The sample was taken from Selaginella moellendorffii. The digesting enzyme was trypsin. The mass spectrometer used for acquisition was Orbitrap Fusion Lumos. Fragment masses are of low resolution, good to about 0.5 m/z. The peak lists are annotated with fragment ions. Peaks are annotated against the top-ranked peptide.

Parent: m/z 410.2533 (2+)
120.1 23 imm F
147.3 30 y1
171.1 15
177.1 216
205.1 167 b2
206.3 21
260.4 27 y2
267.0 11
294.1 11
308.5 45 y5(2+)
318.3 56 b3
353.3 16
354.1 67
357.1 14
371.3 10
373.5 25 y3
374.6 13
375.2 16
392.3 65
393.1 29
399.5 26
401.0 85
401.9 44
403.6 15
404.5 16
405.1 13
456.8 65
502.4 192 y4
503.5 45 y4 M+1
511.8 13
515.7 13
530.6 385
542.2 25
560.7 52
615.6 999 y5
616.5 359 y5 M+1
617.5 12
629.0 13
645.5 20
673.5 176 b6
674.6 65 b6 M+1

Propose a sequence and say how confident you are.
  GFLEILK - confident

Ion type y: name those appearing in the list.
y1, y2, y3, y4 and y5.

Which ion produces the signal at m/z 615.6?
Peak m/z 615.6 -> y5: the last 5 residues (LEILK), charge 1+.